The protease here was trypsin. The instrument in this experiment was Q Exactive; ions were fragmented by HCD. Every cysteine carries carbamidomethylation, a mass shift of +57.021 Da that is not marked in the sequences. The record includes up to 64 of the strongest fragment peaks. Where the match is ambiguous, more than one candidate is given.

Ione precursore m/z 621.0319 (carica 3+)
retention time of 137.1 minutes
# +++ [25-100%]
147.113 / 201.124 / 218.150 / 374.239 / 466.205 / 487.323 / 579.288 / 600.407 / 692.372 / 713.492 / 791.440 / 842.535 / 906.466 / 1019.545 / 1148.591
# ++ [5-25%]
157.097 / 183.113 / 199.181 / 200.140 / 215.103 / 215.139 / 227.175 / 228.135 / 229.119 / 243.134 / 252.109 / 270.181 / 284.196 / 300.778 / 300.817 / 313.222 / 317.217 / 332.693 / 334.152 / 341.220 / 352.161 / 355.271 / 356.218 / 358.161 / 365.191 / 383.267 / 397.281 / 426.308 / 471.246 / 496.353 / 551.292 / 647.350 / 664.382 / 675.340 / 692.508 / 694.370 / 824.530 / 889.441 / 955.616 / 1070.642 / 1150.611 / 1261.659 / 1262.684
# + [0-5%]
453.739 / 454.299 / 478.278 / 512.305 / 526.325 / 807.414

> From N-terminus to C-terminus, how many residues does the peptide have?
It contains 17 residues.

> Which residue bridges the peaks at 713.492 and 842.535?
The observed gap, 129.043, agrees with the residue mass of glutamate (E), 129.043.

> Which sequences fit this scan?
1) DVHNLLVDLELLLGVAK (very strong, 99%)

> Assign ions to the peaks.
{"147.11": "y1+ +K", "218.15": "y2+ +A", "317.22": "y3+ +V", "374.24": "y4+ +G", "487.32": "y5+ +L", "600.41": "y6+ +L", "713.49": "y7+ +L", "842.54": "y8+ +E", "955.62": "y9+ +L", "1070.64": "y10+ +D", "215.10": "b2+ +DV", "352.16": "b3+ +H", "466.21": "b4+ +N", "579.29": "b5+ +L", "692.37": "b6+ +L", "791.44": "b7+ +V", "906.47": "b8+ +D", "453.74": "b8++", "1019.55": "b9+ +L", "1148.59": "b10+ +E", "200.14": "y2-H2O+", "201.12": "y2-NH3+", "824.53": "y8-H2O+", "334.15": "b3-H2O+", "675.34": "b6-NH3+", "889.44": "b8-NH3+", "551.29": "a5+", "157.10": "int GV", "199.18": "int LL-CO", "215.14": "int LE-CO", "227.18": "int LL", "228.14": "int NL", "229.12": "int DL", "243.13": "int LE", "252.11": "int HN", "270.18": "int LGV", "284.20": "int LLG", "341.22": "int NLL", "356.22": "int LEL", "358.16": "int DLE", "365.19": "int HNL", "383.27": "int LLGV", "397.28": "int LLLG", "471.25": "int DLEL", "478.28": "int HNLL"}

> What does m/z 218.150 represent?
That's y2+ at m/z 218.150, in other words the last 2 residues (AK), charge 1+.

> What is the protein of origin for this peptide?
Alpha-mannosidase 2C1 (Man2c1, P21139), residues 183 to 199.

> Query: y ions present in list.
y1, y2, y3, y4, y5, y6, y7, y8, y9 and y10.